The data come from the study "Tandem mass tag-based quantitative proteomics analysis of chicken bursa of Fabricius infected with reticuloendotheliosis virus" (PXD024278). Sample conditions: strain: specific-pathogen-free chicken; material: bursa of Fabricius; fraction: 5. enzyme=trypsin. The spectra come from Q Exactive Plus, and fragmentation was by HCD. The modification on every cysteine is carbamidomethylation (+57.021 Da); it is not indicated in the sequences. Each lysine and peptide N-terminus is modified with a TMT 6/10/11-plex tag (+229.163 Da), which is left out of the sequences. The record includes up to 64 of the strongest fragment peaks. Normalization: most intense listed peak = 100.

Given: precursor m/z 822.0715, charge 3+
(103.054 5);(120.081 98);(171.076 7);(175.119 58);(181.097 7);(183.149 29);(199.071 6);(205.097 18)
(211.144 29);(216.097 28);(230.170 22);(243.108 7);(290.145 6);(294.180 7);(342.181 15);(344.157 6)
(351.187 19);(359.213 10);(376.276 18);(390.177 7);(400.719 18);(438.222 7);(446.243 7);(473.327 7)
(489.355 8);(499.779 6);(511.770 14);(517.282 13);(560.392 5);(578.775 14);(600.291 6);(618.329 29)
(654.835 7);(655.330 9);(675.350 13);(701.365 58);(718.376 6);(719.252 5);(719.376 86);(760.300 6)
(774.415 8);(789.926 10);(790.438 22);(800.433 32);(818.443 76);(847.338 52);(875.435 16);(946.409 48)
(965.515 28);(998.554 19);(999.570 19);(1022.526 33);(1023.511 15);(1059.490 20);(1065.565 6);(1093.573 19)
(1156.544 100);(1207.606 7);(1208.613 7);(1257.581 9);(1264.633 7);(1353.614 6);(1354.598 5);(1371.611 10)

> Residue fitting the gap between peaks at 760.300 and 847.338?
The gap comes to 87.038. The residue that fits is serine (S), residue mass 87.032.

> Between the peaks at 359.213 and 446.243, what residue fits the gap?
That is a gap of 87.030, so it matches serine (S) (residue mass 87.032).

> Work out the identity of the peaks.
175.119: y1 | 290.145: y2 | 760.300: y5 | 847.338: y6 | 946.409: y7 | 1059.490: y8 | 1156.544: y9 | 578.775: y9++ | 1257.581: y10 | 359.213: b1 | 446.243: b2 | 517.282: b3 | 618.329: b4 | 719.376: b5 | 818.443: b6 | 965.515: b7 | 1022.526: b8 | 1093.573: b9 | 1207.606: b10 | 1353.614: y11-H2O | 1354.598: y11-NH3 | 701.365: b5-H2O | 800.433: b6-H2O | 183.149: internal PL-CO | 205.097: internal FG | 211.144: internal PL | 216.097: internal NT | 243.108: internal GAN | 344.157: internal GANT | 390.177: internal FGAN | 120.081: immonium F | 230.170: intact tag | 1208.613: b10 iso1

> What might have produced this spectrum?
- ESATTVFGANTPLVSCYFDR	0.99

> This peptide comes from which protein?
Myoferlin (MYOF, A0A8V0ZD63), residues 1134 to 1153.

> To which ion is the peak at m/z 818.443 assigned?
For m/z 818.443, the assignment is b6: the first 6 residues (ESATTV), charge 1+.

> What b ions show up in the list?
b1, b2, b3, b4, b5, b6, b7, b8, b9 and b10.

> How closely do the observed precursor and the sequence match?
The theoretical value, m/z 822.0720, yields a relative error of -0.7 ppm.